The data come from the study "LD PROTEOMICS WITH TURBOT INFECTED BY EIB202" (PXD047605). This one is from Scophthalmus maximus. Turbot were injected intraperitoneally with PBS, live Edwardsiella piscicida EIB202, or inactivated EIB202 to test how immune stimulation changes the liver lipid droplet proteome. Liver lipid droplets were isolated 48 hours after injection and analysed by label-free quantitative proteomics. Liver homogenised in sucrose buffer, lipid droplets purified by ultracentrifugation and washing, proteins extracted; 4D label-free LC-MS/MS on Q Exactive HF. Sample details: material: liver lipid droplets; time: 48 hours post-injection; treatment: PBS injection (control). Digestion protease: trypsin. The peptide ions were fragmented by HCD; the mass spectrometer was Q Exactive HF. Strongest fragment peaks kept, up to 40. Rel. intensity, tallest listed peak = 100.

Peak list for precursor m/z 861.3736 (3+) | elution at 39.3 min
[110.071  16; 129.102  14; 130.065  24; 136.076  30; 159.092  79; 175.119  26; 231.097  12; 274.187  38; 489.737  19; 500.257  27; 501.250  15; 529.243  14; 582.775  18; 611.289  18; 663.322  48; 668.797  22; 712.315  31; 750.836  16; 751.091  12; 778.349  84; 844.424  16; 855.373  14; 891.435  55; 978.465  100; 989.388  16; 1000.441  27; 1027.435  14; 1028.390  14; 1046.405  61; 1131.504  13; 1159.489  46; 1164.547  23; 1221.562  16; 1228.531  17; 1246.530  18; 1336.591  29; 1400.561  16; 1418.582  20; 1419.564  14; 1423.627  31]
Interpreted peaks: 175.119 [y1+ +R] | 500.257 [y4+ +STH] | 663.322 [y5+ +Y] | 778.349 [y6+ +D] | 891.435 [y7+ +L] | 978.465 [y8+ +S] | 489.737 [y8++] | 1164.547 [y9+ +W] | 582.775 [y9++] | 1221.562 [y10+ +G] | 611.289 [y10++] | 1336.591 [y11+ +N[Deamidated]] | 668.797 [y11++] | 1423.627 [y12+ +S] | 712.315 [y12++] | 1027.435 [y18++] | 529.243 [b4+] | 989.388 [b8+] | 1046.405 [b9+ +G] | 1159.489 [b10+ +L] | 1246.530 [b11+ +S] | 1418.582 [b13+ +N[Deamidated]G] | 1028.390 [b9-H2O+] | 1228.531 [b11-H2O+] | 1400.561 [b13-H2O+] | 501.250 [a4+] | 1131.504 [a10+] | 855.373 [p-H2O+++] | 110.071 [imm(H)] | 136.076 [imm(Y)] | 159.092 [imm(W)]
Potential peptides:
#1 LDYHTDDEGLSN[Deamidated]GWSLDYSTHR (prob. 99%)
Molecular formula: C111H156N30O42
Intensity explained: 85%
Bonds covered: 13 of 21
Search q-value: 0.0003
Observed mass: 2581.099 Da